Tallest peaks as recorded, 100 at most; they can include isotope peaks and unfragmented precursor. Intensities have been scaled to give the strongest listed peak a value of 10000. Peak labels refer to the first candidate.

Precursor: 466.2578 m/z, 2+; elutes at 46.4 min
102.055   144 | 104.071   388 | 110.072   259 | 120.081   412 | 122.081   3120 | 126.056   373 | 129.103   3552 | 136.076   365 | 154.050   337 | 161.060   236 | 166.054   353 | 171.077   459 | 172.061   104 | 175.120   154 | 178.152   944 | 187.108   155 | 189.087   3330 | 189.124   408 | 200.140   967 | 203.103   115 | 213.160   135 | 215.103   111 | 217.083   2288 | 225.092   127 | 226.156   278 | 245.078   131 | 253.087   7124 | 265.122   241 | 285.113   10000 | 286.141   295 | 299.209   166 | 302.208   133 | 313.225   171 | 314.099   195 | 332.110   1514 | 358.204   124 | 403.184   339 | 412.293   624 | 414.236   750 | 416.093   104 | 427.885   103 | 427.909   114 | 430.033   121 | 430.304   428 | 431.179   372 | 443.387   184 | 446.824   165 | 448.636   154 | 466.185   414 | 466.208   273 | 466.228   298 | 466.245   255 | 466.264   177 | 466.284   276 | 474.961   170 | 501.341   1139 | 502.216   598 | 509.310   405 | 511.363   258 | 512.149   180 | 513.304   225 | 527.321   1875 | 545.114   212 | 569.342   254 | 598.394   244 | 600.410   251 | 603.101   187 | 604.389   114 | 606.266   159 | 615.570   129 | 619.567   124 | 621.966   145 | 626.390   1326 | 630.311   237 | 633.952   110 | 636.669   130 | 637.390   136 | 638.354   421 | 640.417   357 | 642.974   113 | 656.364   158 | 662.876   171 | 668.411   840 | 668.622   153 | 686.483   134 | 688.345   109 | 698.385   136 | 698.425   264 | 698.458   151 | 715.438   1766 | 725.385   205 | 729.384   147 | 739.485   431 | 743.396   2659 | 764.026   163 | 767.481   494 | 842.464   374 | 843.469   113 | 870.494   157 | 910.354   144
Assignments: {"189.12": "y2 +VA", "302.21": "y3 +I", "430.30": "y4 +K", "501.34": "y5 +A", "600.41": "y6 +V", "715.44": "y7 +D", "217.08": "b2 +SE", "332.11": "b3 +D", "431.18": "b4 +V", "502.22": "b5 +A", "630.31": "b6 +K", "743.40": "b7 +I", "842.46": "b8 +V", "412.29": "y4-H2O", "314.10": "b3-H2O", "725.39": "b7-H2O", "189.09": "a2", "403.18": "a4", "286.14": "internal-DVA", "299.21": "internal-VAK", "313.23": "internal-AKI", "414.24": "internal-DVAK", "102.06": "immonium E", "843.47": "b8 M+1"}
Peptide: SEDVAKIVA - 0.99
Molecular formula: C40H70N10O15
Theoretical neutral mass: 930.5022 Da
Intensity explained: 30%
Cleavages seen: 7 of 8
Protein match: MKI67 FHA domain-interacting nucleolar phosphoprotein (NIFK, Q9BYG3)
Location: 95-103
Species: Homo sapiens

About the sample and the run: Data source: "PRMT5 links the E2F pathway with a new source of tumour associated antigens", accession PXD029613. The sample originates from Homo sapiens. Experimental condition: strain: HCT116; material: colon cancer cells. The analysis was done without digesting the sample with a protease. The instrument used was Orbitrap Fusion Lumos.